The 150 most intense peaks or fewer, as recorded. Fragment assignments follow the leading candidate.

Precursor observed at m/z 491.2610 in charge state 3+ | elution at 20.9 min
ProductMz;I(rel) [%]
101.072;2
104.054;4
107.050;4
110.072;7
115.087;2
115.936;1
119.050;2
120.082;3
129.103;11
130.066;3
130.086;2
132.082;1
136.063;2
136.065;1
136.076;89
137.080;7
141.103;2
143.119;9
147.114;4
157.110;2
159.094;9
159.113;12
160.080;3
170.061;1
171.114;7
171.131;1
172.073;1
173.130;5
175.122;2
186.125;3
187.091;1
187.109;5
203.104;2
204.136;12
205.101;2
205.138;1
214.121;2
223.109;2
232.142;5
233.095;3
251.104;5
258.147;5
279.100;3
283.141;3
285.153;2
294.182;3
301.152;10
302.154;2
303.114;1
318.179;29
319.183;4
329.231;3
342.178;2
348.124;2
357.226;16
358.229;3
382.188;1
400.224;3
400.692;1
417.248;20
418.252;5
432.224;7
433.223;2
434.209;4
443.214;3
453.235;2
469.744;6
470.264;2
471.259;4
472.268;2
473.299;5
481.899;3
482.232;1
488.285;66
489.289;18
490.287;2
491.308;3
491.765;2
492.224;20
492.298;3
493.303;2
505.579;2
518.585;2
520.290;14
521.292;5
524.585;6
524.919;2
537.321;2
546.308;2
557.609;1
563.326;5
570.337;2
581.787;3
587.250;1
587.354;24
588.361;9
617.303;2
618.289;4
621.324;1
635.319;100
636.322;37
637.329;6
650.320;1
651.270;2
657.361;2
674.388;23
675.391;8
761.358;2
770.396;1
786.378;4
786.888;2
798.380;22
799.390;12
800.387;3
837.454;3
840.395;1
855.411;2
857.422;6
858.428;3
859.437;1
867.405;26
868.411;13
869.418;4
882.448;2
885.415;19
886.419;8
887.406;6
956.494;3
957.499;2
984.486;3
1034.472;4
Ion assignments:
y1 +K: 147.114
y2 +G: 204.136
y3 +N: 318.179
y4 +V: 417.248
y5 +A: 488.285
y6 +V: 587.354
y6++: 294.182
y7 +S: 674.388
y8 +Y: 837.454
b3 +RSL: 357.226
b4 +Y: 520.290
b5 +D: 635.319
b6 +Y: 798.380
b7 +S: 885.415
b7++: 443.214
b8 +V: 984.486
y1-H2O: 129.103
y1-NH3: 130.086
y2-H2O: 186.125
y2-NH3: 187.109
y3-NH3: 301.152
y4-NH3: 400.224
y5-NH3: 471.259
y7-NH3: 657.361
b5-H2O: 617.303
b5-NH3: 618.289
b7-H2O: 867.405
b7-H2O++: 434.209
a3: 329.231
a4: 492.298
a7: 857.422
a8: 956.494
int VA-CO: 143.119
int VA: 171.114
int NG: 172.073
int VN: 214.121
int YS-CO: 223.109
int YS-H2O: 233.095
int YS: 251.104
int SVA: 258.147
int YD: 279.100
int AVNG: 342.178
imm Y: 136.076
imm Y iso1: 137.080
y2 iso1: 205.138
y3-NH3 iso1: 302.154
y3 iso1: 319.183
b3 iso1: 358.229
y4 iso1: 418.252
y5 iso1: 489.289
a4 iso1: 493.303
b4 iso1: 521.292
y6 iso1: 588.361
b5 iso1: 636.322
b5 iso2: 637.329
y7 iso1: 675.391
b6 iso1: 799.390
b6 iso2: 800.387
a7 iso1: 858.428
a7 iso2: 859.437
b7-H2O iso1: 868.411
b7-H2O iso2: 869.418
b7 iso1: 886.419
a8 iso1: 957.499
Sequences that fit: {"RSLYDYSVAVNGK": "99%"}
PTMs: none | Molecular formula: C65H102N18O21 | Monoisotopic mass: 1470.7467 Da | Mass error: +9.8 ppm | Matched intensity: 78% | Bond coverage: 10 of 12 | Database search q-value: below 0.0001

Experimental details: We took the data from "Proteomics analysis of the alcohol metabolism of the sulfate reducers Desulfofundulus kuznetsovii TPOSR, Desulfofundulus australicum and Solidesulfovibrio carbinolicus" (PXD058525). The sample: material: cells; genotype: wild type; treatment: electron donor: ethanol; dose: 20 mM; medium: sulfate basal medium with cobalt and vitamin B12; time: mid-exponential phase. The peptides result from digestion with trypsin. MS/MS on Orbitrap Exploris 480, fragmentation by HCD.